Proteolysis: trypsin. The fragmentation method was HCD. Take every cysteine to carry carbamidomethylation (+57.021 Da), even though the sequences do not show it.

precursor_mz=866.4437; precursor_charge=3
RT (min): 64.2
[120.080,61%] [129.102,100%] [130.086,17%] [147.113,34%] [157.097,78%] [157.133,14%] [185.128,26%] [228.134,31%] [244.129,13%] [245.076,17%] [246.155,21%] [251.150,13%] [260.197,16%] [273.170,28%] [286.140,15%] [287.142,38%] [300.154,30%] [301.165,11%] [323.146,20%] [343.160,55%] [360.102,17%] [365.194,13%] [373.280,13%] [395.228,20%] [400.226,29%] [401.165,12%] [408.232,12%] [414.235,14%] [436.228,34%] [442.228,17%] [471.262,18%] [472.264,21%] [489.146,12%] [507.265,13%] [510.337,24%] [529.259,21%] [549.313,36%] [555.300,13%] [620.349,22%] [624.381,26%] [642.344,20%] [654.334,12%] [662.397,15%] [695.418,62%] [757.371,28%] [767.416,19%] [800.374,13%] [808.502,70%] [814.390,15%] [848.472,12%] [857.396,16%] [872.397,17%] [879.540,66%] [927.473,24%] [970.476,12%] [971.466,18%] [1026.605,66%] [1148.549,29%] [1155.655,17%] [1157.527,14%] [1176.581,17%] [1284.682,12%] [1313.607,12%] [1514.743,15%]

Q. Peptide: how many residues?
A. 23 residues long.

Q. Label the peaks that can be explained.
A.
- immonium F, 120.080
- a1, 129.102
- y1-17, 130.086
- y1, 147.113
- b1, 157.097
- internal AL-28, 157.133
- internal AL, 185.128
- b2, 228.134
- internal DK, 244.129
- internal DE, 245.076
- internal HL, 251.150
- y2, 260.197
- internal ADV, 286.140
- internal ANH, 323.146
- b3, 343.160
- internal DDE, 360.102
- internal NHL, 365.194
- y3, 373.280
- internal ADVD, 401.165
- a4, 414.235
- internal LANH, 436.228
- b4, 442.228
- internal DDEE, 489.146
- y4, 510.337
- y5, 624.381
- y6, 695.418
- b7, 800.374
- y7, 808.502
- b8, 857.396
- y8, 879.540
- b9, 970.476
- y9, 1026.605
- y10, 1155.655
- y21-18(2+), 1176.581
- y11, 1284.682
- b12, 1313.607
- y13, 1514.743

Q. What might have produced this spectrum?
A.
* [Carbamyl]-LADVDKDGLLDDEEFALANHLIK - secure

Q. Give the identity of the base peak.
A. The ion a1 gives the peak at m/z 129.102; it corresponds to the first residue (L), charge 1+, minus CO.